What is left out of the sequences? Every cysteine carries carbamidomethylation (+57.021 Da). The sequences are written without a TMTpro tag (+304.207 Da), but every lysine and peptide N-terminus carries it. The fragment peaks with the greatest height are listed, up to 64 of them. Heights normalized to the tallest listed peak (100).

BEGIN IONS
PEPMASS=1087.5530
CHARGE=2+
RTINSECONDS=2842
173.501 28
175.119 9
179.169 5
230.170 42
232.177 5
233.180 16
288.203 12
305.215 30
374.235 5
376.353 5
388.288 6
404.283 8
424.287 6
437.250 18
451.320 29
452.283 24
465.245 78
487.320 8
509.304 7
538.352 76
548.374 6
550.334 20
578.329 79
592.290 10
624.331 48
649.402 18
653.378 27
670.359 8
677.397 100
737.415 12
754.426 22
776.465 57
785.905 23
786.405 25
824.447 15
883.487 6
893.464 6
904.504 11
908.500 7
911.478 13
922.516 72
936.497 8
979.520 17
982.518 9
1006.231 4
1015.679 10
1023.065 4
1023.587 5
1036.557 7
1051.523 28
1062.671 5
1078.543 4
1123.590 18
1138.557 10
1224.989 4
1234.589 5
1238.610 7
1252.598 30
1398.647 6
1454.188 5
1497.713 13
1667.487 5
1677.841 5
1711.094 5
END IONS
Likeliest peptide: CLVVCDSNPATDSK
Probability: 99%
Precursor mass error: -4.1 ppm; Share of listed intensity explained: 64%; Backbone bonds with an ion: 12 of 13; Order taken from the database: P9-A10
Matched peaks:
m/z 451.320: y1+
m/z 538.352: y2+
m/z 653.378: y3+
m/z 754.426: y4+
m/z 922.516: y6+
m/z 1036.557: y7+
m/z 1123.590: y8+
m/z 1238.610: y9+
m/z 1398.647: y10+
m/z 1497.713: y11+
m/z 465.245: b1+
m/z 578.329: b2+
m/z 677.397: b3+
m/z 776.465: b4+
m/z 936.497: b5+
m/z 1051.523: b6+
m/z 1138.557: b7+
m/z 1252.598: b8+
m/z 904.504: y6-H2O+
m/z 1234.589: b8-H2O+
m/z 437.250: a1+
m/z 550.334: a2+
m/z 649.402: a3+
m/z 908.500: a5+
m/z 1078.543: parent-H2O++
m/z 305.215: tag ion

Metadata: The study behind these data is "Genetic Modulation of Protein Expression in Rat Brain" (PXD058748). The sample was sourced from Rattus norvegicus. Sample conditions: material: whole brain. Cleaved with trypsin. The fragmentation method was HCD, and the measurements were made on Orbitrap Fusion.